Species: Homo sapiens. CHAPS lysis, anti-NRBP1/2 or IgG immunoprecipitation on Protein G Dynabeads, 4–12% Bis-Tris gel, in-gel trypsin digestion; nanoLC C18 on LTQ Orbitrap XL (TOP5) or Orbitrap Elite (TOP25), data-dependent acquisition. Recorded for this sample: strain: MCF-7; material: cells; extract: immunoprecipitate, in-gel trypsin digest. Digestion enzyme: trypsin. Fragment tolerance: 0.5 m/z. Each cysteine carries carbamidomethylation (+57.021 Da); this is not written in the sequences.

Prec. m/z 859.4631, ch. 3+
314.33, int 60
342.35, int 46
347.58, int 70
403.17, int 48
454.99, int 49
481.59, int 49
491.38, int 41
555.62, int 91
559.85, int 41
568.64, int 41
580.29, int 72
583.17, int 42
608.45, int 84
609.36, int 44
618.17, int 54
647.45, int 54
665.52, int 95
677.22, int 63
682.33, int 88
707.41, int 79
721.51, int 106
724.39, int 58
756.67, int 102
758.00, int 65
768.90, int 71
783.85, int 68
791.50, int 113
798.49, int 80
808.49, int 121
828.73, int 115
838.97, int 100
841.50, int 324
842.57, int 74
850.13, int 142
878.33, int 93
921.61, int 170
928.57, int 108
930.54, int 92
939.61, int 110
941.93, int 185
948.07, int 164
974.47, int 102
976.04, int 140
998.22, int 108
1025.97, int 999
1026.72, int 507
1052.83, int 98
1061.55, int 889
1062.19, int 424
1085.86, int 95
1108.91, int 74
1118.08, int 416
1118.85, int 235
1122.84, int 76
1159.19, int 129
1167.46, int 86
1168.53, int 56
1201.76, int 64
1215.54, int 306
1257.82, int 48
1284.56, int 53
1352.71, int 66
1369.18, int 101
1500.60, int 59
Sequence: GANVIAGVW(+31.99)LEEAGQKLSIYNALK
Match confidence: 70%
Precursor neutral mass: 2575.367 Da
Marked peaks:
1025.97	y18++
1061.55	y19++
1118.08	y20++
1215.54	b23++
921.61	y8
948.07	y16++
976.04	b19-H2O++
808.49	y7
828.73	b16++
791.50	y7-NH3
928.57	b18++
721.51	y6
838.97	y15++
1052.83	y19-H2O++
665.52	y17+++ or b8-NH3
682.33	b8
1167.46	y21++
608.45	y5
618.17	y11++
342.35	b4
609.36	y5 M+1
559.85	y15+++